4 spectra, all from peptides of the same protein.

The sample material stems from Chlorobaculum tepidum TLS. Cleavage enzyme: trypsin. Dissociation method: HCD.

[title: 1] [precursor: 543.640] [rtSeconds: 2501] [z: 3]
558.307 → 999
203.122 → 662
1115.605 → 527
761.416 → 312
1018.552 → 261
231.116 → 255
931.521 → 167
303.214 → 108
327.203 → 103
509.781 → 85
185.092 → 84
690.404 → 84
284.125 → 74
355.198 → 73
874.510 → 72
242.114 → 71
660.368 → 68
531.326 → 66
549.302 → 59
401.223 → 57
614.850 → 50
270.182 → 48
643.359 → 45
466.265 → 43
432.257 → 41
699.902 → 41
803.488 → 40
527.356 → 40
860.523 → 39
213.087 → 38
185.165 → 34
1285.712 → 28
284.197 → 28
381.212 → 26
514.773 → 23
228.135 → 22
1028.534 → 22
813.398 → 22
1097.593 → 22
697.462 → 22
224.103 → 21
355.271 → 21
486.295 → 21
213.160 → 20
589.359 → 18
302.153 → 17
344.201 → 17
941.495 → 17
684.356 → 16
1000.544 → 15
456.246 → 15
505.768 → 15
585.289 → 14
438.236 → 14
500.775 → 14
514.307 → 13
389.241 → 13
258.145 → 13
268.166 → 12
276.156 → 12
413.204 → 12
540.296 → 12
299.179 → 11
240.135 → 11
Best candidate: MVIGIPSGITEVEKR
Est. probability: 0.99
Competing matches: n/a
Peak identities:
int. PS 185.092
int. VI-CO 185.165
a2 203.122
int. VI 213.160
int. PSG-H2O 224.103
b2 231.116
int. EK-H2O 240.135
int. PSG 242.114
int. EK 258.145
int. GIP 268.166
int. VIG 270.182
int. IGI 284.197
y2 303.214
b3 344.201
int. GIPS 355.198
y6²⁺ 381.212
b4 401.223
y3 432.257
int. PSGIT 456.246
y8²⁺ 466.265
y9-H2O²⁺ 500.775
y9²⁺ 509.781
b5 514.307
y4 531.326
y10-H2O²⁺ 549.302
y10²⁺ 558.307
int. PSGITE 585.289
y11²⁺ 614.850
y12²⁺ 643.359
y5 660.368
y13²⁺ 699.902
y6 761.416
y8 931.521
y9-H2O 1000.544
y9 1018.552
y10-H2O 1097.593
y10 1115.605
y12 1285.712

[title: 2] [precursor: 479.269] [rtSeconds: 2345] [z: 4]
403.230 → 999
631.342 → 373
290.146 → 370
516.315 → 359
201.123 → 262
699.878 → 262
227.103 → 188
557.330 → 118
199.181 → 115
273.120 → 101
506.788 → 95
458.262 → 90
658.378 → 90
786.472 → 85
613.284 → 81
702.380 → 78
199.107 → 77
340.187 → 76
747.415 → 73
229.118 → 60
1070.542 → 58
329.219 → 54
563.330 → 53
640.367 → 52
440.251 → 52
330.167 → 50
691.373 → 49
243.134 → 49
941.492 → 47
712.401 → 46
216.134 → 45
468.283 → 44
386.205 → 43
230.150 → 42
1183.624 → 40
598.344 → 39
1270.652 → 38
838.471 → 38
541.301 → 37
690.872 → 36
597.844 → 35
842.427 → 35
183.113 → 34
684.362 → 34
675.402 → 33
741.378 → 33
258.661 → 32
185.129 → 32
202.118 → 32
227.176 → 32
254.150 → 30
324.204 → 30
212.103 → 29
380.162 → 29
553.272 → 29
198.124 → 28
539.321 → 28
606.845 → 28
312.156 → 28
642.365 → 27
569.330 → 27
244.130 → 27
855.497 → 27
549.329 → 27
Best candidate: KSLEVTKPELSADILDR
Est. probability: 0.99
Competing matches: n/a
Peak identities:
int. SL-H2O 183.113
b2-H2O 198.124
b2-NH3 199.107
int. IL-CO 199.181
int. SL 201.123
y3²⁺ 202.118
b2 216.134
int. PE 227.103
int. IL 227.176
int. EV 229.118
int. TK 230.150
int. LE 243.134
y4²⁺ 258.661
y2-NH3 273.120
y2 290.146
int. SLE-H2O 312.156
b3 329.219
int. SLE 330.167
int. PEL 340.187
y3-NH3 386.205
y3 403.230
b4-H2O 440.251
b4 458.262
int. KPEL 468.283
b9²⁺ 506.788
y4 516.315
b5-H2O 539.321
b5 557.330
b10²⁺ 563.330
b11-H2O²⁺ 597.844
b11-H2O²⁺+i 598.344
b11²⁺ 606.845
int. PELSAD 613.284
y5 631.342
b6-H2O 640.367
b12²⁺ 642.365
b6 658.378
y6-H2O 684.362
b13-H2O²⁺ 690.872
b13-H2O²⁺+i 691.373
b13²⁺ 699.878
y6 702.380
b14-H2O²⁺ 747.415
b7 786.472

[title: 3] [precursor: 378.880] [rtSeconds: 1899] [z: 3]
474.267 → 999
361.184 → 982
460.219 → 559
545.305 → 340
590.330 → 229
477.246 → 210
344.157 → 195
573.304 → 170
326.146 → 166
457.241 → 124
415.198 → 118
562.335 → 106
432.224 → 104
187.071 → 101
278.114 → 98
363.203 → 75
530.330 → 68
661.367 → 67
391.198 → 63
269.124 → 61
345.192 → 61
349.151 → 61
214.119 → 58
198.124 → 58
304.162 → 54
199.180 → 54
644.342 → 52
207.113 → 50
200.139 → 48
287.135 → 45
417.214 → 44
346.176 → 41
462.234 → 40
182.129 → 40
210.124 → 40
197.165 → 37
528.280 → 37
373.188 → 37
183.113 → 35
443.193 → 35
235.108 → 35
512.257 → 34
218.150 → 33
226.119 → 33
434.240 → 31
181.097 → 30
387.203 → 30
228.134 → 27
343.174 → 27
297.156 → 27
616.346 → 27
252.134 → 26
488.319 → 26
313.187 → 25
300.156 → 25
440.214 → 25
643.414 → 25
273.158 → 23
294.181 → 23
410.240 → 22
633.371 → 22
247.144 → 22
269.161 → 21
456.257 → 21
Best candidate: KAYNLAIGER
Est. probability: 0.99
Competing matches: n/a
Peak identities:
y3²⁺ 181.097
b2-H2O 182.129
b2-NH3 183.113
int. GE 187.071
b2 200.139
int. AY-CO 207.113
int. NL 228.134
int. AY 235.108
y5²⁺ 273.158
int. YN 278.114
y2-NH3 287.135
int. IGE 300.156
y2 304.162
y3-H2O 343.174
y3-NH3 344.157
b3-H2O 345.192
b3-NH3 346.176
int. AYN 349.151
y3 361.184
b3 363.203
int. YNL 391.198
y4-H2O 456.257
y4-NH3 457.241
b4-NH3 460.219
int. AYNL 462.234
y4 474.267
b4 477.246
y5-NH3 528.280
y5 545.305
a5 562.335
b5-NH3 573.304
b5 590.330
a6 633.371
b6-NH3 644.342
b6 661.367

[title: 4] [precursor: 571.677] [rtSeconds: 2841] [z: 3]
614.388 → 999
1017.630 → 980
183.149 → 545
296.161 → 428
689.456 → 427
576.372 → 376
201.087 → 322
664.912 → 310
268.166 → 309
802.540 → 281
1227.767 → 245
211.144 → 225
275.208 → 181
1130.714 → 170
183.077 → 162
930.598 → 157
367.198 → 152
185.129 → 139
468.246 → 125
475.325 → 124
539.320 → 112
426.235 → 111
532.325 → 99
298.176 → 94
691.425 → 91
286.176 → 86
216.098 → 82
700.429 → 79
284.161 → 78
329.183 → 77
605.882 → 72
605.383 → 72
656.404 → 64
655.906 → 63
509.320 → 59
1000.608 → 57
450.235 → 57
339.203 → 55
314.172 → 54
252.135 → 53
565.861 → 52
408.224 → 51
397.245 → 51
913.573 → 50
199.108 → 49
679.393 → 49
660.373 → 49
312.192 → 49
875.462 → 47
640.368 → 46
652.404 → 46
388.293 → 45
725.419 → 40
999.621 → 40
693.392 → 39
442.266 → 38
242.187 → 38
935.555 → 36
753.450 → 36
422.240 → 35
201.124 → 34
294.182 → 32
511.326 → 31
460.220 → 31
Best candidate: EAIATPISQIITSIKK
Est. probability: 0.99
Competing matches: n/a
Peak identities:
b2-H2O 183.077
int. PI-CO 183.149
int. AI 185.129
int. TP 199.108
b2 201.087
int. IS 201.124
int. PI 211.144
int. SQ 216.098
int. IK 242.187
y2 275.208
a3 286.176
int. TPI-H2O 294.182
b3-H2O 296.161
int. PIS 298.176
int. TPI 312.192
b3 314.172
int. ISQ 329.183
b4-H2O 367.198
y3 388.293
int. PISQ 426.235
int. ISQI 442.266
b5-H2O 468.246
y4 475.325
y9²⁺ 509.320
int. PISQI 539.320
y10²⁺ 565.861
y5 576.372
y11-H2O²⁺ 605.383
y11-H2O²⁺+i 605.882
y11²⁺ 614.388
int. PISQII 652.404
y12-H2O²⁺ 655.906
y12-NH3²⁺ 656.404
y12²⁺ 664.912
y6 689.456
y13-H2O²⁺ 691.425
y13²⁺ 700.429
y7 802.540
y8-NH3 913.573
y8 930.598
y9-H2O 999.621
y9-NH3 1000.608
y9 1017.630
y10 1130.714
y11 1227.767

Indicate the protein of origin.
Cell shape-determining protein MreB (mreB-1, Q8KEY5).

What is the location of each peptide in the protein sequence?
MVIGIPSGITEVEKR (103-117), KAYNLAIGER (197-206), EAIATPISQIITSIKK (251-266), KSLEVTKPELSADILDR (266-282).

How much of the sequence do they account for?
57 of the 342 residues, or 17%.